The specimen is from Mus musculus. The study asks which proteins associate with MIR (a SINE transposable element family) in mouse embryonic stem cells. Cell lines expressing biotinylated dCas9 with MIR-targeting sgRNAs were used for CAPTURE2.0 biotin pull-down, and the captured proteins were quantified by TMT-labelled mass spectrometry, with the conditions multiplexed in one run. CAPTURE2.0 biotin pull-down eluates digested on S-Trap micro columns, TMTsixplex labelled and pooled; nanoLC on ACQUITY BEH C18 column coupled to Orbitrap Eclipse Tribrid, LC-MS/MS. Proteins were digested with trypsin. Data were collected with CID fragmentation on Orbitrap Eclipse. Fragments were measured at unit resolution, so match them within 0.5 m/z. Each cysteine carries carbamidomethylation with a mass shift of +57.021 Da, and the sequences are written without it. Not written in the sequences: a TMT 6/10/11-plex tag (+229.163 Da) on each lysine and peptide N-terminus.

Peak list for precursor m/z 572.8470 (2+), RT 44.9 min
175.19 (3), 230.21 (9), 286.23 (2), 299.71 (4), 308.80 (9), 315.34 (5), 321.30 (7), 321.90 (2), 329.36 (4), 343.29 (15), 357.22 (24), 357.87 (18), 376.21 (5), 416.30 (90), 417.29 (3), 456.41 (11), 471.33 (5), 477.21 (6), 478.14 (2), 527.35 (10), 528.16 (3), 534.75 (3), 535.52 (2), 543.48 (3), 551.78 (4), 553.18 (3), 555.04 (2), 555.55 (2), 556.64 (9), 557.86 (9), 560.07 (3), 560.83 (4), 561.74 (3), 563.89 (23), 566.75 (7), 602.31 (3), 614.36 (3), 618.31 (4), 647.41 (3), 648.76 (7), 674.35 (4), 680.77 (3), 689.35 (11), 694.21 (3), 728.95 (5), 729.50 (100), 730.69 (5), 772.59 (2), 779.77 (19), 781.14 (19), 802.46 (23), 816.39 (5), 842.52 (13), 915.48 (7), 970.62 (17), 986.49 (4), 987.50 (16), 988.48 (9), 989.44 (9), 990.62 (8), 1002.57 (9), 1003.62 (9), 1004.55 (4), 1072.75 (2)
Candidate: LLASDLQR, 75%; or ILASDLQR, 25%
I/L variants: identical fragment masses.
Neutral mass: 1143.679 Da
Identified fragments, assuming the first: 175.19 (y1); 286.23 (y2-NH3); 315.34 (a1); 343.29 (b1); 416.30 (y3); 417.29 (y3 M+1); 456.41 (b2); 527.35 (b3); 528.16 (b3 M+1); 563.89 (prec-H2O²⁺); 614.36 (b4); 618.31 (y5); 689.35 (y6); 729.50 (b5); 730.69 (b5 M+1); 802.46 (y7); 842.52 (b6); 970.62 (b7)